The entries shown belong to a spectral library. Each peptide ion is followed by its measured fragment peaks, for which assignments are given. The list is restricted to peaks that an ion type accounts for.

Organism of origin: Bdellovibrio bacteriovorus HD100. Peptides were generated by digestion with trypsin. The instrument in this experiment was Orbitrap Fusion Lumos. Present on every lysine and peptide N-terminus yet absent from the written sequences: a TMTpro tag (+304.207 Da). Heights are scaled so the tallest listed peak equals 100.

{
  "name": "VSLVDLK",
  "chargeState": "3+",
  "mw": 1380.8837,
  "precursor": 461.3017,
  "msms": [[201.1228, 16, "SL internal"], [215.1020, 5, "VD internal"], [282.7042, 2, "y2²⁺"], [305.2133, 10, "cleaved tag"], [328.1848, 2, "LVD internal"], [376.2869, 6, "a1"], [404.2815, 27, "b1"], [451.3185, 100, "y1"], [463.3180, 3, "a2"], [473.3027, 22, "b2-H2O"], [491.3134, 70, "b2"], [564.4022, 24, "y2"], [576.4023, 17, "a3"], [586.3867, 17, "b3-H2O"], [604.3971, 77, "b3"], [661.4190, 5, "y3-H2O"], [675.4725, 2, "a4"], [679.4288, 36, "y3"], [703.4650, 9, "b4"], [760.4888, 1, "y4-H2O"], [778.4973, 2, "y4"], [818.4916, 33, "b5"]]
}
Assignment confidence: 98%